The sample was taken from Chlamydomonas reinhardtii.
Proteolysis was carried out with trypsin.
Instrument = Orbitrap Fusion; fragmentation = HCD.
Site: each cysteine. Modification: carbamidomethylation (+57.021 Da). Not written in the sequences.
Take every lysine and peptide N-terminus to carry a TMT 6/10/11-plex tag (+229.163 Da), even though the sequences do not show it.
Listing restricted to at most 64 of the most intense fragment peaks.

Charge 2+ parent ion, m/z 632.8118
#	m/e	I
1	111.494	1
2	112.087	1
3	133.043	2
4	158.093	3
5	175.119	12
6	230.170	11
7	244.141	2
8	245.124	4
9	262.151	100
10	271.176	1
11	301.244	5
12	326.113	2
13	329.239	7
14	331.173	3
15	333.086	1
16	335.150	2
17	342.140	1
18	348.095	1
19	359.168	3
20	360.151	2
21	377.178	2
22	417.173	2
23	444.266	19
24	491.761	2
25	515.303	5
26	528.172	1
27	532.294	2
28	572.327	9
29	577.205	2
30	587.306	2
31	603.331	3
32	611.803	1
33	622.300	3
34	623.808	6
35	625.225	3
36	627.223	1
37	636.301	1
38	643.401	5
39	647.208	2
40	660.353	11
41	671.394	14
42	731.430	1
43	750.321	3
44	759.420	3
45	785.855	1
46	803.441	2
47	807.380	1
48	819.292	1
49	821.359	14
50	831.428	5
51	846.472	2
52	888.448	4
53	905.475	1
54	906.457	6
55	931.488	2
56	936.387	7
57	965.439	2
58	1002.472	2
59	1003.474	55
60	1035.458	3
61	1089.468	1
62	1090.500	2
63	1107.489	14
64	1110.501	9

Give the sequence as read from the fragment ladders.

Neutral mass 1263.609 Da (precursor m/z 632.8118, 2+).

Reading from the C-terminal end, the y series starts at water plus a proton (19.018):
y1 175.119: +156.101 = R
y2 262.151: +87.032 = S
y3 377.178: +115.027 = possibly D
y? 750.321: +373.143 = an open gap
y? 821.359: +71.038 = A
y? 936.387: +115.028 = D
Interval from the last y ion to the full peptide (MH+): 328.23 = V with the terminal +229.16

Beginning at a proton (1.007), read the b ions from the N-terminus:
b1 329.239: +328.232 = V with the terminal +229.16
b2 444.266: +115.027 = D
b3 515.303: +71.037 = A
b4 572.327: +57.024 = G
b5 671.394: +99.067 = V
b6 831.428: +160.034 = C(+57.02)
b7 888.448: +57.020 = G
b8 1003.474: +115.026 = possibly D
b9 1090.500: +87.026 = S
Difference between MH+ less water and the last b ion: 156.11 = R

These steps get as far as VDAGVCG<115.026>SR, leaving the gaps open.

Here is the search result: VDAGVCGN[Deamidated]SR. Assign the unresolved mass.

The gap of 115.026 is N[Deamidated], calculated 115.027.
Calculated mass 1263.608 Da; observed 1263.609 Da.

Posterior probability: 99%
Matched peaks:
| m/z | ion |
|---|---|
| 175.12 | y(1) |
| 262.15 | y(2) |
| 377.18 | y(3) |
| 750.32 | y(7) |
| 821.36 | y(8) |
| 936.39 | y(9) |
| 329.24 | b(1) |
| 444.27 | b(2) |
| 515.30 | b(3) |
| 572.33 | b(4) |
| 671.39 | b(5) |
| 831.43 | b(6) |
| 888.45 | b(7) |
| 1003.47 | b(8) |
| 1090.50 | b(9) |
| 158.09 | y(1)-NH3 |
| 244.14 | y(2)-H2O |
| 245.12 | y(2)-NH3 |
| 359.17 | y(3)-H2O |
| 360.15 | y(3)-NH3 |
| 417.17 | y(4)-NH3 |
| 577.21 | y(5)-NH3 |
| 301.24 | a(1) |
| 643.40 | a(5) |
| 623.81 | parent-H2O^2+ |
| 333.09 | int CGN[Deamidated] |
| 112.09 | Imm-R-NH3 |
| 133.04 | Imm-C(cam) |
| 230.17 | intact tag |